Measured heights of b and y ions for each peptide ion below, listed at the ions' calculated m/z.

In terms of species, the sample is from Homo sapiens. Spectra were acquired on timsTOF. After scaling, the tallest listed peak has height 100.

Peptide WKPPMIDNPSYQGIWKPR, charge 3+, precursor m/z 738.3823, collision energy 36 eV
1. (255.147 8) "b4++"
2. (272.172 11) "y2"
3. (315.182 17) "b2"
4. (378.729 9) "y6++"
5. (400.267 6) "y3"
6. (412.234 7) "b3"
7. (442.759 5) "y7++"
8. (491.744 16) "b8++"
9. (524.290 16) "y8++"
10. (540.271 15) "b9++"
11. (586.346 16) "y4"
12. (616.333 23) "y10++"
13. (640.328 9) "b5"
14. (673.354 4) "y11++"
15. (699.430 12) "y5"
16. (730.868 13) "y12++"
17. (756.452 20) "y6"
18. (787.410 12) "y13++"
19. (814.401 3) "b14++"
20. (852.930 30) "y14++"
21. (884.510 12) "y7"
22. (901.456 14) "y15++"
23. (949.983 100) "y16++"
24. (982.482 5) "b8"
25. (1014.030 10) "y17++"
26. (1047.573 7) "y8"
27. (1134.605 4) "y9"
28. (1166.566 5) "b10"
29. (1231.658 6) "y10"
30. (1345.701 4) "y11"
31. (1460.728 6) "y12"
32. (1514.710 5) "b13"
33. (1627.794 4) "b14"

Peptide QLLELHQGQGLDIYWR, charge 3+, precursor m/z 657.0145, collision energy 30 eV
1. (361.198 63) "y2"
2. (376.690 96) "y5++"
3. (524.262 100) "y3"
4. (524.283 80) "b9++"
5. (552.793 49) "b10++"
6. (609.336 62) "b11++"
7. (637.346 42) "y4"
8. (686.841 81) "y11++"
9. (734.420 84) "b6"
10. (743.383 70) "y12++"
11. (752.373 72) "y5"
12. (807.905 36) "y13++"
13. (864.447 83) "y14++"
14. (865.457 73) "y6"
15. (919.500 59) "b8"
16. (920.989 60) "y15++"
17. (922.478 71) "y7"
18. (1107.558 54) "y9"
19. (1235.617 28) "y10"
20. (1445.775 15) "b13"

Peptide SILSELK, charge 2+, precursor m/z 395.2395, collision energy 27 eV
1. (260.197 26) "y2"
2. (389.239 31) "y3"
3. (476.271 79) "y4"
4. (589.356 100) "y5"
5. (702.440 15) "y6"

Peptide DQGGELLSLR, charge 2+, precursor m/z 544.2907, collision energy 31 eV
1. (244.093 15) "b2"
2. (288.203 11) "y2"
3. (301.114 9) "b3"
4. (358.136 5) "b4"
5. (375.235 34) "y3"
6. (487.178 11) "b5"
7. (488.319 42) "y4"
8. (600.262 3) "b6"
9. (601.403 53) "y5"
10. (713.346 10) "b7"
11. (730.446 15) "y6"
12. (787.467 33) "y7"
13. (800.378 3) "b8"
14. (844.489 100) "y8"
15. (913.463 8) "b9"
16. (972.547 5) "y9"

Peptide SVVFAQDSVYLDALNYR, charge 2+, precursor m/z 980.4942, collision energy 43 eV
1. (286.176 39) "b3"
2. (338.182 35) "y2"
3. (433.245 49) "b4"
4. (452.225 100) "y3"
5. (504.282 68) "b5"
6. (565.309 48) "y4"
7. (632.340 46) "b6"
8. (636.346 43) "y5"
9. (747.367 37) "b7"
10. (751.373 80) "y6"
11. (834.399 44) "b8"
12. (864.457 55) "y7"
13. (933.468 55) "b9"
14. (1027.521 40) "y8"
15. (1096.531 40) "b10"
16. (1126.589 35) "y9"
17. (1209.615 47) "b11"
18. (1213.621 37) "y10"
19. (1324.642 26) "b12"
20. (1328.648 42) "y11"
21. (1395.679 46) "b13"
22. (1456.707 49) "y12"
23. (1508.763 19) "b14"
24. (1527.744 22) "y13"
25. (1674.812 22) "y14"

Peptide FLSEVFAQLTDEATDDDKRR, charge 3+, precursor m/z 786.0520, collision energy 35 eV
1. (261.160 27) "b2"
2. (331.220 88) "y2"
3. (345.188 31) "y5++"
4. (348.192 46) "b3"
5. (477.234 42) "b4"
6. (553.265 53) "y9++"
7. (574.342 35) "y4"
8. (576.303 48) "b5"
9. (689.369 65) "y5"
10. (717.845 100) "y12++"
11. (723.371 41) "b6"
12. (781.874 87) "y13++"
13. (817.392 45) "y14++"
14. (890.927 56) "y15++"
15. (940.461 49) "y16++"
16. (1048.498 66) "y18++"
17. (1091.519 24) "b19++"
18. (1105.040 51) "y19++"
19. (1105.523 43) "y9"

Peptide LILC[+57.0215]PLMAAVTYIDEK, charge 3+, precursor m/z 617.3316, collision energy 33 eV
1. (340.259 51) "b3"
2. (391.182 72) "y3"
3. (500.290 32) "b4"
4. (504.266 53) "y4"
5. (597.343 27) "b5"
6. (667.330 59) "y5"
7. (710.427 100) "b6"
8. (768.377 26) "y6"
9. (841.467 20) "b7"
10. (867.446 14) "y7"
11. (912.505 35) "b8"
12. (938.483 38) "y8"
13. (983.542 49) "b9"
14. (1009.520 29) "y9"
15. (1140.561 38) "y10"